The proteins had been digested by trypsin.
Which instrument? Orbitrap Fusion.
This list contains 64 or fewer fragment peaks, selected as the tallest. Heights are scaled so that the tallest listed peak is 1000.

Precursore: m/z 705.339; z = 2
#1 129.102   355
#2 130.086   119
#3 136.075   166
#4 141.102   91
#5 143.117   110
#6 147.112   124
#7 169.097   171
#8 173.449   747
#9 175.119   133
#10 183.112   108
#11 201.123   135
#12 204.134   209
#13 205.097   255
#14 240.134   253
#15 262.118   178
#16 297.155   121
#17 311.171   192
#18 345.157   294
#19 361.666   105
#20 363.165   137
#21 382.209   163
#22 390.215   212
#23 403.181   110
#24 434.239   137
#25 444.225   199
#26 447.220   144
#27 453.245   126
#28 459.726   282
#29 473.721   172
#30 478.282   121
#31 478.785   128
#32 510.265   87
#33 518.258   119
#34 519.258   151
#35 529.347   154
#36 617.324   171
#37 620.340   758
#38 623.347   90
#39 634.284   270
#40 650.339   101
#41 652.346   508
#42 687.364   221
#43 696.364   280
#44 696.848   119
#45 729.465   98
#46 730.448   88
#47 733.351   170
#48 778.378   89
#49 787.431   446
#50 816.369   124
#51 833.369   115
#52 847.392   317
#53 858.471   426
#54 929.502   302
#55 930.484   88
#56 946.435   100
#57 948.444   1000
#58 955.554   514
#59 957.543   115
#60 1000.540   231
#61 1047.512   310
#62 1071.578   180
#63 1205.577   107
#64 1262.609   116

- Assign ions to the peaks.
  147.112 → y1
204.134 → y2
390.215 → y3
519.258 → y4
634.284 → y5
733.351 → y6
847.392 → y7
948.444 → y8
1047.512 → y9
1205.577 → y11
1262.609 → y12
205.097 → b2
262.118 → b3
363.165 → b4
129.102 → y1-H2O
130.086 → y1-NH3
345.157 → b4-H2O
444.225 → b5-H2O

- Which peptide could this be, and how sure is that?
  * FGGTVTNVDEWGK (near certain, 99%)

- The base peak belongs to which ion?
  You are looking at y8 at m/z 948.444, which corresponds to the last 8 residues (TNVDEWGK), charge 1+.

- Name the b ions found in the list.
  b2, b3 and b4.

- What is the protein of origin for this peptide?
  Small ribosomal subunit protein bS6 (rpsF, A0A3E2VCA1, Enterocloster citroniae), residues 33 to 45 (other genes whose proteins hold it: 2).

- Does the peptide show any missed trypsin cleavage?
  The peptide contains none.